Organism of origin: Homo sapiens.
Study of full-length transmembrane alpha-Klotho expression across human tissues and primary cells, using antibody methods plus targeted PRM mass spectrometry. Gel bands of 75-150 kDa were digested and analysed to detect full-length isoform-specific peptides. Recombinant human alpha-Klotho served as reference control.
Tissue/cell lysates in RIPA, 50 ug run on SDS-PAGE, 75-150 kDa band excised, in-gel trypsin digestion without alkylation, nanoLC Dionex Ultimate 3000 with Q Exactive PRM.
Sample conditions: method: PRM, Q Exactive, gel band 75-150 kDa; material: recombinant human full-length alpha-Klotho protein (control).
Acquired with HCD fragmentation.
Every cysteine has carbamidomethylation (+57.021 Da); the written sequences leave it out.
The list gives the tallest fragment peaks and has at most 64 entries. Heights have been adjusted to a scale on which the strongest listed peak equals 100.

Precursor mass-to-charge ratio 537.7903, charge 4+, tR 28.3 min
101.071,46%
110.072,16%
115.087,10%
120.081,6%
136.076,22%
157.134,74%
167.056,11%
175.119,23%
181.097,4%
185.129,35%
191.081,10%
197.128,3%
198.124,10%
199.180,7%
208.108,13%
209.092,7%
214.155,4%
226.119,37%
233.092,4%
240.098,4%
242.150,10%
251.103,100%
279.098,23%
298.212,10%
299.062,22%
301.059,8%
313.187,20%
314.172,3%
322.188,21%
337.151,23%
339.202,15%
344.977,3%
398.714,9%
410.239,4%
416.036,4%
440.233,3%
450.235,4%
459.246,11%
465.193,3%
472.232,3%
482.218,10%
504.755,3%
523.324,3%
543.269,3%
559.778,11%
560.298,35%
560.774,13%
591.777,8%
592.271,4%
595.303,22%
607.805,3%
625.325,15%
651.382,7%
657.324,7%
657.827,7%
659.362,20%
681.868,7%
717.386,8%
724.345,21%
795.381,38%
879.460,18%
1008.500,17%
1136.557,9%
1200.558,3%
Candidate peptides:
1. AIQPQIALLQEM(ox)HVTHFR | 99%
PTMs: oxidation on M12
Molecular formula: C96H154N28O26S
Share of listed intensity explained: 48%
Backbone bonds with an ion: 13 of 17
From protein: Klotho (KL, Q9UEF7)
Location: 577-594
Observed mass: 2147.132 Da
Interpreted peaks: Q immonium 101.07; H immonium 110.07; F immonium 120.08; a2 157.13; y1 175.12; b2 185.13; int(IAL) 298.21; b3 313.19; y2 322.19; int(IQP) 339.20; y6^2+ 398.71; b4 410.24; y7-64^2+ 440.23; y3 459.25; y7^2+ 472.23; int(PQIAL) 523.32; y4-17 543.27; y4 560.30; y9-18^2+ 591.78; y9-17^2+ 592.27; y10-64^2+ 625.33; b6 651.38; y10^2+ 657.32; y10^2+ M+1 657.83; y5 659.36; y7-64 879.46; y8-64 1008.50; y9-64 1136.56; y9 1200.56